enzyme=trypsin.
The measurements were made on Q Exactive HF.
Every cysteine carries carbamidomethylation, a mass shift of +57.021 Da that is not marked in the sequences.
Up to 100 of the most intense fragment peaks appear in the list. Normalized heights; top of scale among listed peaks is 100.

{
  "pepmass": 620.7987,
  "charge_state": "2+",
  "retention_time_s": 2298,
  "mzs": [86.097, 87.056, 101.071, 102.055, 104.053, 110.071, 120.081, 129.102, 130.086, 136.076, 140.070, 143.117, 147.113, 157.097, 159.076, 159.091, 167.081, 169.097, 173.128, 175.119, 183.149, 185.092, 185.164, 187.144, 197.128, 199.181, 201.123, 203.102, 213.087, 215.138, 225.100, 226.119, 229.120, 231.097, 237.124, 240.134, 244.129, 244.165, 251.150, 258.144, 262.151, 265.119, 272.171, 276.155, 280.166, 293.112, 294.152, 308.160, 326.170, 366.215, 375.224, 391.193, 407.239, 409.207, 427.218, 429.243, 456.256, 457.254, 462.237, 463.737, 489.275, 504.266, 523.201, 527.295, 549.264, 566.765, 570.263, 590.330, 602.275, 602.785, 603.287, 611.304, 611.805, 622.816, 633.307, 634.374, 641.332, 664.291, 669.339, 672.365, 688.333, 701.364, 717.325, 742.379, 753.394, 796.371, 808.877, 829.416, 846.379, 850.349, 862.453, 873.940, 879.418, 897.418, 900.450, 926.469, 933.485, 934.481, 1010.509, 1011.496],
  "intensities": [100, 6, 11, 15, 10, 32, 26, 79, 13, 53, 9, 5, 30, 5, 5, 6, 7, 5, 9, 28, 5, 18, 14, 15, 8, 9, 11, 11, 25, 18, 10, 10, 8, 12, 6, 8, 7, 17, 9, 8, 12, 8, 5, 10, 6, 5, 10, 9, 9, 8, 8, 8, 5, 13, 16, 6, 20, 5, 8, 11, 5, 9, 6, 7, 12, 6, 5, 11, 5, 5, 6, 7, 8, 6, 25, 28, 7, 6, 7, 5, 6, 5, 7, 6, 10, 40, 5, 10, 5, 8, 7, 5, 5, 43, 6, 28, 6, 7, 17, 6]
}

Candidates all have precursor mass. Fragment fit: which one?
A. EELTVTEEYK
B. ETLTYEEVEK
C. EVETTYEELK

B
Matched b and y ions by option: 1 for A, 9 for B and 2 for C.

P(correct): 99%
Fragment assignments: Imm-L/I = 86.097, y1-H2O = 129.102, Imm-Y = 136.076, y7 = 897.418, y6 = 796.371, y1 = 147.113, y5 = 633.307, b2-H2O = 213.087, y8 = 1010.509, b4-H2O = 427.218, a1 = 102.055, y1-NH3 = 130.086, b2 = 231.097, a2 = 203.102, y2 = 276.155, b3-H2O = 326.170, y4 = 504.266, y3 = 375.224, y2-H2O = 258.144, int TYEE = 523.201, y7-H2O = 879.418